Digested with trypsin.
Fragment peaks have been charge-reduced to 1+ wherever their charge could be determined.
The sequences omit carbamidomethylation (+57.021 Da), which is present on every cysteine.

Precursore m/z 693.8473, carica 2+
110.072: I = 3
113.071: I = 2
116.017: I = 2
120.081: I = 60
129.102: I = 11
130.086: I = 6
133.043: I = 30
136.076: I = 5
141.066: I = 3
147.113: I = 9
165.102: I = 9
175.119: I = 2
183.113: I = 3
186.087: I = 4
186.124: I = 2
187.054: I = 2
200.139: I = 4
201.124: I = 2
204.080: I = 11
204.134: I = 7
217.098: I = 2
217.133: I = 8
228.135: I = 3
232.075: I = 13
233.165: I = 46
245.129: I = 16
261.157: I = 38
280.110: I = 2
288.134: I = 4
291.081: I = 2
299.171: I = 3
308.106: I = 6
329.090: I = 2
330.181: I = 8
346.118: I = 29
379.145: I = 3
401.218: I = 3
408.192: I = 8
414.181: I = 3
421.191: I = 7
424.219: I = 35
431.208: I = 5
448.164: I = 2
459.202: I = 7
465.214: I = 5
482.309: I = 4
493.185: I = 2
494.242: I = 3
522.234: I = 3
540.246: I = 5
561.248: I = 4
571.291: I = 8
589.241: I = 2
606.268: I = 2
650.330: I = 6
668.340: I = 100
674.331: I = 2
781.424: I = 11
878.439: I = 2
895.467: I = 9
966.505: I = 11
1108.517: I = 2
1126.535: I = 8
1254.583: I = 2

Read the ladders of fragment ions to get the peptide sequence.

The precursor's neutral mass is 1385.680 Da, given m/z 693.8473 and charge 2+.

y ions read from the C-terminal end; the starting point is water plus a proton (19.018):
y1 147.113: +128.095 = K
y2 204.134: +57.021 = G
y4 424.219: +220.085 = a gap that may be G + Y (this step gives no order)
y5 571.291: +147.072 = F
y6 668.340: +97.049 = P
y7 781.424: +113.084 = L/I
y8 895.467: +114.043 = N
y9 966.505: +71.038 = A
How far from the last y ion to MH+? 420.18 = an open gap

Here is the b series, read from the N-terminus and starting from a proton (1.007):
b2 261.157: +260.150 = a gap that may be F + L/I (this step gives no order)
b3 421.191: +160.034 = C(+57.02)
b5 606.268: +185.077 = a gap that may be A + N, or G + Q (this step gives no order)
b? 1126.535: +520.267 = an open gap
What is left from the last b ion to MH+ less water: 242.14 = a gap that may be E + L/I, or K + N (this step gives no order)

Across the two ladders, b 1126.535 to the complement of y 424.219: 163.06 = Y
Across the two ladders, b 1126.535 to the complement of y 204.134: 57.03 = G

So far the sequence reads <260.150>CANLPFYGGK, with masses in place of the unread parts. I and L are not distinguished.

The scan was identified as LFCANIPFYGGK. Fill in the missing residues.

Gap 260.150 -> LF (260.152)
Its calculated mass is 1385.680 Da, and the precursor gives 1385.680.

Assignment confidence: almost certain, 99%
Fragment matches: 147.11 (y1), 204.13 (y2), 424.22 (y4), 571.29 (y5), 668.34 (y6), 781.42 (y7), 895.47 (y8), 966.51 (y9), 261.16 (b2), 421.19 (b3), 606.27 (b5), 1126.54 (b9), 129.10 (y1-18), 130.09 (y1-17), 186.12 (y2-18), 878.44 (y8-17), 589.24 (b5-17), 233.17 (a2), 186.09 (int AN), 200.14 (int NI-28), 204.08 (int CA-28), 217.13 (int PF-28), 228.14 (int NI), 232.08 (int CA), 245.13 (int PF), 280.11 (int FC-28), 299.17 (int ANI), 308.11 (int FC), 346.12 (int CAN), 379.15 (int FCA), 408.19 (int PFY), 459.20 (int CANI), 465.21 (int PFYG), 493.19 (int FCAN), 522.23 (int PFYGG), 120.08 (imm(F)), 133.04 (imm(C(cam))), 136.08 (imm(Y))